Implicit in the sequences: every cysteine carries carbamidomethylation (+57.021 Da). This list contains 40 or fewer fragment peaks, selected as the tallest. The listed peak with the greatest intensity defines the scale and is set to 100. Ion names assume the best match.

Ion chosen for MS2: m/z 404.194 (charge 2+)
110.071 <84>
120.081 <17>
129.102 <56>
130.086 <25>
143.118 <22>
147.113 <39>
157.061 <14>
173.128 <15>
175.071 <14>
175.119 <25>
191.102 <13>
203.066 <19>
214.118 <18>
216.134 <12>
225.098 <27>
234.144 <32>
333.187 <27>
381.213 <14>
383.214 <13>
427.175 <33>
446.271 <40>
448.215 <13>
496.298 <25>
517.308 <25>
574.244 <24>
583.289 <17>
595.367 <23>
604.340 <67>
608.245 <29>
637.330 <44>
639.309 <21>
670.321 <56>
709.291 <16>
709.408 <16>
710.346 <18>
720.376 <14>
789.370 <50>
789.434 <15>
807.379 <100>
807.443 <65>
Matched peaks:
y1: 147.113
y2: 234.144
y3: 381.213
y5: 583.289
y6: 670.321
b2: 225.098
b4: 427.175
b5: 574.244
y1-18: 129.102
y1-17: 130.086
y2-18: 216.134
prec: 807.379
Imm-H: 110.071
Imm-F: 120.081
Proposed sequence: HSMAFSK (99%)
Modifications: none
Molecular formula: C35H54N10O10S
Bonds covered: 5 of 6
From protein: Taperin (Tprn, A2AI08)
Residues: 702-708
Protein's organism: Mus musculus
Precursor neutral mass: 806.373 Da

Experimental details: Organism of origin: Mus musculus. Sample details: material: CD4+ effector T cells; extract: Strep-Tactin affinity purification of PD-1 complexes. Protease for the digest: trypsin. MS instrument: Orbitrap Fusion Lumos. The peak lists were processed by MaxQuant, which moves fragments of known charge to their 1+ m/z.